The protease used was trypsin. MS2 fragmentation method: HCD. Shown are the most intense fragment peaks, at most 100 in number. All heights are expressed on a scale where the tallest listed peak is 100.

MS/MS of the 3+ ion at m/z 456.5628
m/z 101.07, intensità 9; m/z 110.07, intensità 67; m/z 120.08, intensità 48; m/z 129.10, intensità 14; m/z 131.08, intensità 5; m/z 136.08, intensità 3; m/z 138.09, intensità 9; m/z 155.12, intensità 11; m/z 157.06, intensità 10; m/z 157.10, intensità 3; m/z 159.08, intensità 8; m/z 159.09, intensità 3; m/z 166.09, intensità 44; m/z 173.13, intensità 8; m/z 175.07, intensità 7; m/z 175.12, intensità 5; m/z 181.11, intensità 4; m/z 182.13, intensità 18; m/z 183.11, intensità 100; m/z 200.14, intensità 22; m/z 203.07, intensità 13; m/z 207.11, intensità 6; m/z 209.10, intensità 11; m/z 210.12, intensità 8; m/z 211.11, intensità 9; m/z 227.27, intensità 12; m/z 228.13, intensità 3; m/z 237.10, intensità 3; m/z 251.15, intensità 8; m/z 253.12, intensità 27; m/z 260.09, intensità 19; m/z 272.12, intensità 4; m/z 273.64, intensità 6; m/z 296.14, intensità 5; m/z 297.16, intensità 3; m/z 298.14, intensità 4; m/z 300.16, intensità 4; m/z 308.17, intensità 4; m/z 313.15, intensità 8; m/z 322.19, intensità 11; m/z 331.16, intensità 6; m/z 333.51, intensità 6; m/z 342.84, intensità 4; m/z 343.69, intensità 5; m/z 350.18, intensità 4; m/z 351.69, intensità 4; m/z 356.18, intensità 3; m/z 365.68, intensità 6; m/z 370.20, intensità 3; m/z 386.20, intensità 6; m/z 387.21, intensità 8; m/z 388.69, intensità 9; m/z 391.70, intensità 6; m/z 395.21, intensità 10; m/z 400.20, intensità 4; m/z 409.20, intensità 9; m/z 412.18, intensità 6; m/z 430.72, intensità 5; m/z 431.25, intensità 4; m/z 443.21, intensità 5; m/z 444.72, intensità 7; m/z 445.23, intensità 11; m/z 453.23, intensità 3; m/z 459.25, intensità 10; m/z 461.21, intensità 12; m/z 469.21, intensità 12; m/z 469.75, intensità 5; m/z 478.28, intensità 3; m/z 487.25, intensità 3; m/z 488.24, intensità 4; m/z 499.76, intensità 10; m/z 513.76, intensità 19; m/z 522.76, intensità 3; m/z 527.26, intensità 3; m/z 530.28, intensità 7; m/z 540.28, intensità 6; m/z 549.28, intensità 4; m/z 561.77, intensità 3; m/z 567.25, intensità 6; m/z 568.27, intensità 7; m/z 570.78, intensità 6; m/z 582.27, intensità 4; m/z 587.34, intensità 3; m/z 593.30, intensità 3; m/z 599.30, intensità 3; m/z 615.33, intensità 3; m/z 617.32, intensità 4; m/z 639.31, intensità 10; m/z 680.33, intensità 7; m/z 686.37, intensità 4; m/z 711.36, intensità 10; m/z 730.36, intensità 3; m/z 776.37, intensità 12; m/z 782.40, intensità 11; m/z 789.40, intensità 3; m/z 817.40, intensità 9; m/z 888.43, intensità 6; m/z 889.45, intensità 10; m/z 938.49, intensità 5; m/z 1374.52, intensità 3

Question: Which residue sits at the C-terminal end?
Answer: Phenylalanine, F.

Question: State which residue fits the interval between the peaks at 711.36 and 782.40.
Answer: With a residue mass of 71.04, alanine (A) matches the gap of 71.04.

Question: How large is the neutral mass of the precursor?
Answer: 1366.667 Da, found by subtracting 1.00728 from the m/z and multiplying the difference by 3.

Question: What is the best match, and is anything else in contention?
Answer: QVSDGVAHIHASF
Confidence: confident
Could also be: none

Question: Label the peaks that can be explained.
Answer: {"166.09": "y1 +F", "253.12": "y2 +S", "461.21": "y4 +HA", "711.36": "y6 +HI", "356.18": "y6++", "782.40": "y7 +A", "391.70": "y7++", "938.49": "y9 +GV", "469.75": "y9++", "527.26": "y10++ +D", "570.78": "y11++ +S", "228.13": "b2 +QV", "522.76": "b10++", "443.21": "y4-H2O", "561.77": "y11-H2O++", "210.12": "b2-H2O", "211.11": "b2-NH3", "297.16": "b3-H2O", "298.14": "b3-NH3", "412.18": "b4-H2O", "469.21": "b5-H2O", "568.27": "b6-H2O", "639.31": "b7-H2O", "776.37": "b8-H2O", "388.69": "b8-H2O++", "889.45": "b9-H2O", "445.23": "b9-H2O++", "513.76": "b10-H2O++", "549.28": "b11-H2O++", "101.07": "a1", "200.14": "a2", "129.10": "internal GV-CO", "131.08": "internal AS-CO", "157.10": "internal GV", "159.08": "internal AS", "175.07": "internal SD-CO", "181.11": "internal AH-CO", "203.07": "internal SD", "209.10": "internal AH", "251.15": "internal HI", "260.09": "internal SDG", "272.12": "internal DGV", "296.14": "internal HAS", "308.17": "internal VAH", "322.19": "internal AHI", "459.25": "internal AHIH", "110.07": "imm H", "120.08": "imm F"}

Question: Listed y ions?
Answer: y1, y2, y4, y6, y7, y9, y10 and y11.

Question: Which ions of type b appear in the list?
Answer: b2 and b10.